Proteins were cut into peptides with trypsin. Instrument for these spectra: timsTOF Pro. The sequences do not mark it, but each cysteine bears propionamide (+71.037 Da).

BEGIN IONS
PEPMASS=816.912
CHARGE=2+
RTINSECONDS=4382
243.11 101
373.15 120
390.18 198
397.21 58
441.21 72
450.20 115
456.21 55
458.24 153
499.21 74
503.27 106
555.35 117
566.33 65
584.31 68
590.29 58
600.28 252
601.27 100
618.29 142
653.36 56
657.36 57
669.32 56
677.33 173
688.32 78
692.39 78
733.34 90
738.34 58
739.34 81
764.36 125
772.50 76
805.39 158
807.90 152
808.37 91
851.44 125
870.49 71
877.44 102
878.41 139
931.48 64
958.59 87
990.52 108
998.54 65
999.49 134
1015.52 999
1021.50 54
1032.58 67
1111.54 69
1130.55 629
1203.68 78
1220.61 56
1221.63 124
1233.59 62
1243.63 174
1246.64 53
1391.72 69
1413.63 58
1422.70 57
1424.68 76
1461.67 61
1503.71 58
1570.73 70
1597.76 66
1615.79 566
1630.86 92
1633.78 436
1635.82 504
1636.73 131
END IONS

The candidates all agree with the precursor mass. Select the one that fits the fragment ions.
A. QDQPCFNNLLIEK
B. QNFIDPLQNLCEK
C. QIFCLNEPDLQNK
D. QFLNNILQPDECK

The answer is B. Count of matched b and y ions: 0 for A, 10 for B, 0 for C and 3 for D.

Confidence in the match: 0.99
Explained peaks: {"y3": 450.20, "y5": 677.33, "y6": 805.39, "y8": 1015.52, "y9": 1130.55, "y10": 1243.63, "b2": 243.11, "b3": 390.18, "b4": 503.27, "b5": 618.29, "b3-NH3": 373.15, "b5-H2O": 600.28, "b5-NH3": 601.27, "parent-H2O^2": 807.90, "int(PLQNL)": 566.33}